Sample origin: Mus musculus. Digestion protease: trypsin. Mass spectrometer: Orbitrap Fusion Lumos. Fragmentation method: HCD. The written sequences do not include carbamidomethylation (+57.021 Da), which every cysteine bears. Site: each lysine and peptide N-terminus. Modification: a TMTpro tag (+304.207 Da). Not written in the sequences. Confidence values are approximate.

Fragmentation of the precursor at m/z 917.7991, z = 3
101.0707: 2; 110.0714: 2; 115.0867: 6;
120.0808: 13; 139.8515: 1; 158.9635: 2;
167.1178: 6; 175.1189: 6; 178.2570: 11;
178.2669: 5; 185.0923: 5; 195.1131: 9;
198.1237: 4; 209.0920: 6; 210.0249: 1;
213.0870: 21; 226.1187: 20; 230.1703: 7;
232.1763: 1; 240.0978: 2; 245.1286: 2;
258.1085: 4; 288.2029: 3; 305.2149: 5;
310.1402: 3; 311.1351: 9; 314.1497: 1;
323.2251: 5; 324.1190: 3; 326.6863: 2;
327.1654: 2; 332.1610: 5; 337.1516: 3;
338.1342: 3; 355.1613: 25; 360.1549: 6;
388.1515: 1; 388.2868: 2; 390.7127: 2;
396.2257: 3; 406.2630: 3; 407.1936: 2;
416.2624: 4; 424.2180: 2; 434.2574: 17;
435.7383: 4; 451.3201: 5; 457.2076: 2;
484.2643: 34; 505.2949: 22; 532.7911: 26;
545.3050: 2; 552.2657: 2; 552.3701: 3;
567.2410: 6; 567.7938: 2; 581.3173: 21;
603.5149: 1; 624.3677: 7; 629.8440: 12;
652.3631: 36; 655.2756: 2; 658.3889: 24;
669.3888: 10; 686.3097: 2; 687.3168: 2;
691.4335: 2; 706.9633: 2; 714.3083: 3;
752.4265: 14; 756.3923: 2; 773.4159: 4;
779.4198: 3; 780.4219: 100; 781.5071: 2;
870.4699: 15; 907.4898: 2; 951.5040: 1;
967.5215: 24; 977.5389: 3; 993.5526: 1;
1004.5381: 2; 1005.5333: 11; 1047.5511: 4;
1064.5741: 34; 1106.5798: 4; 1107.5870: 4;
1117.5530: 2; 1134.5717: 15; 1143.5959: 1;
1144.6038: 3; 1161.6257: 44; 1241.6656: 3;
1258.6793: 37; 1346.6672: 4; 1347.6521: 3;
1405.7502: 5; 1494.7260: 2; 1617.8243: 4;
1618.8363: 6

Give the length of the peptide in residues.
A total of 21 residues.

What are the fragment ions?
y1+: 175.1189
y2+: 288.2029
y3+: 416.2624
y4+: 545.3050
y5+: 658.3889
y6+: 773.4159
y7+: 870.4699
y7++: 435.7383
y8+: 967.5215
y8++: 484.2643
y9+: 1064.5741
y9++: 532.7911
y10+: 1161.6257
y10++: 581.3173
y11+: 1258.6793
y11++: 629.8440
y12+: 1405.7502
y14+: 1617.8243
b1+: 434.2574
b2+: 505.2949
b3+: 652.3631
b4+: 780.4219
b6+: 1005.5333
b7+: 1134.5717
b9+: 1346.6672
y6-NH3+: 756.3923
y9-NH3+: 1047.5511
y10-NH3+: 1144.6038
b7-NH3+: 1117.5530
a1+: 406.2630
a3+: 624.3677
a4+: 752.4265
a6+: 977.5389
a7+: 1106.5798
internal-PP-CO: 167.1178
internal-PD-CO: 185.0923
internal-PP: 195.1131
internal-QP-CO: 198.1237
internal-PD: 213.0870
internal-QP: 226.1187
internal-QE-H2O: 240.0978
internal-FP: 245.1286
internal-QE: 258.1085
internal-PPD: 310.1402
internal-PQE-H2O: 337.1516
internal-PQE: 355.1613
internal-PDF: 360.1549
internal-PPPD: 407.1936
internal-PDFP: 457.2076
internal-PPDLE: 552.2657
internal-PQEPD: 567.2410
internal-PQEPDF: 714.3083
Q immonium: 101.0707
F immonium: 120.0808
cleaved tag: 305.2149
a7+ iso1: 1107.5870
y14+ iso1: 1618.8363

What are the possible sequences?
EAFQPQEPDFPPPPPDLEQLR (90%)

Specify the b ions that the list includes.
b1, b2, b3, b4, b6, b7 and b9.

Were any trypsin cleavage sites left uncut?
The peptide contains none.